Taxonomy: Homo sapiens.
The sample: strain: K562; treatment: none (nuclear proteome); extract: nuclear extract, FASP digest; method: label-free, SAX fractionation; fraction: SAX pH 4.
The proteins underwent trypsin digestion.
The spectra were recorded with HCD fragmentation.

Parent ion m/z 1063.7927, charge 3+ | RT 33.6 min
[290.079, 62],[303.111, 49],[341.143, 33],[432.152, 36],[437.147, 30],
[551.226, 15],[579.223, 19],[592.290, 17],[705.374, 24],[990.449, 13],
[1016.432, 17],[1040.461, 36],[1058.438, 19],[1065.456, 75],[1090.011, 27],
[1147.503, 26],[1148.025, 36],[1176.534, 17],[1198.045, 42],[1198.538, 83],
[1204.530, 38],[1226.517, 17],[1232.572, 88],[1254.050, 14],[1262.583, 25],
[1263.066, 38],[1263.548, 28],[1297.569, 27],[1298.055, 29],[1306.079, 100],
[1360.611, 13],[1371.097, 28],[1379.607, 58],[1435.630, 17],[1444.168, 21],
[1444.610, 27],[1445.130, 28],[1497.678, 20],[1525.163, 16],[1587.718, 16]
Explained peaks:
592.290: y_5+
705.374: y_6+ +L
1232.572: y_11+
1360.611: y_12+ +Q
1497.678: y_13+ +H
1040.461: y_18++
1090.011: y_19++ +V
1147.503: y_20++ +D
1198.045: y_21++ +T
1262.583: y_22++ +E
1306.079: y_23++ +S
1379.607: y_24++ +F
1016.432: y_26+++ +C[Carbamidomethyl]E
303.111: b_3+ +AAC[Carbamidomethyl]
432.152: b_4+ +E
579.223: b_5+ +F
1254.050: y_22-NH3++
1297.569: y_23-NH3++
1371.097: y_24-NH3++
1435.630: y_25-NH3++
551.226: a_5+
290.079: int C[Carbamidomethyl]E
437.147: int C[Carbamidomethyl]EF
1198.538: y_21++ isotope
Peptide matches:
#1 AAC[Carbamidomethyl]EFSETDVTNTEHHQPSNNDLNTTEK [90%]
Mods: carbamidomethylation on C3 | Theoretical neutral mass: 3188.3589 Da | Precursor error: -0.8 ppm | Explained intensity: 66% | Bond coverage: 14 of 27 | Protein match: Breast cancer type 1 susceptibility protein (BRCA1, P38398) | Protein positions: 224-251 | Species: Homo sapiens